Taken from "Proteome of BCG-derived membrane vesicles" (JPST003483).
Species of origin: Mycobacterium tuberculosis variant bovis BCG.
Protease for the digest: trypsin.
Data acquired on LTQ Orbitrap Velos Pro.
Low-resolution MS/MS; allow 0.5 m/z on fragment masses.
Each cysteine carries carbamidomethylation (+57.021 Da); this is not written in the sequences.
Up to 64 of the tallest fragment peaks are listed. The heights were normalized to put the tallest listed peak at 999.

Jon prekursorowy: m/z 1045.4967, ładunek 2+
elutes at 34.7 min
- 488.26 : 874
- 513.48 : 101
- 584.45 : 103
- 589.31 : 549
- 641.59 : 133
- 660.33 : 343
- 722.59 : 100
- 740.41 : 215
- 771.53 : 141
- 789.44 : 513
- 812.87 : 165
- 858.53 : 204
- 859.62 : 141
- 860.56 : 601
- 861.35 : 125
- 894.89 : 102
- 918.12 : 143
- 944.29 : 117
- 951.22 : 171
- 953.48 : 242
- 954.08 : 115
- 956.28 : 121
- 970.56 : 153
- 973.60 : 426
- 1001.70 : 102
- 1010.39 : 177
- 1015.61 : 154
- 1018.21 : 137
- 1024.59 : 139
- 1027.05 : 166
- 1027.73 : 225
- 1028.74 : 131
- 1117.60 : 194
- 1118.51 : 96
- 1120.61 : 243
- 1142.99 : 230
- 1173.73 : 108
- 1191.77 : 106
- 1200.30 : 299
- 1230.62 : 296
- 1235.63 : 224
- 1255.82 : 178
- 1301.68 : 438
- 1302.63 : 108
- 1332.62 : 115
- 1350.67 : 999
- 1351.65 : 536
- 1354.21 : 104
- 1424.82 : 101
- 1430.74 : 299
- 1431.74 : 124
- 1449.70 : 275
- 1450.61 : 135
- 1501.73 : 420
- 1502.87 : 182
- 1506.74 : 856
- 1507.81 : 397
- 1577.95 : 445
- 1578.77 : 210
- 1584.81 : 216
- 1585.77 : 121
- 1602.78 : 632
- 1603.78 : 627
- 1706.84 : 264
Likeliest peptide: AIAQEAGVDDFLAEATPEDK
Estimated confidence: 99%
Modified residues: none
Formula: C90H140N22O35
Theoretical neutral mass: 2088.9851 Da
Mass error: -3.0 ppm
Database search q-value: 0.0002
Protein's organism: Mycobacterium tuberculosis
Measured neutral mass: 2088.979 Da
Residues whose order the peaks leave open: A1-A3, P17-K20
Annotated peaks: 488.26: y4, 584.45: b6, 589.31: y5, 660.33: y6, 740.41: b8, 789.44: y7, 860.56: y8, 918.12: y17^2, 953.48: b10-NH3 or y18^2, 970.56: b10, 973.60: y9, 1117.60: b11, 1118.51: b11 isotope, 1120.61: y10, 1230.62: b12, 1235.63: y11, 1301.68: b13, 1302.63: b13 isotope, 1332.62: y12-H2O, 1350.67: y12, 1351.65: y12 isotope, 1430.74: b14, 1449.70: y13, 1450.61: y13 isotope, 1501.73: b15, 1502.87: b15 isotope, 1506.74: y14, 1507.81: y14 isotope, 1577.95: y15, 1578.77: y15 isotope, 1584.81: b16-H2O, 1602.78: b16, 1603.78: b16 isotope, 1706.84: y16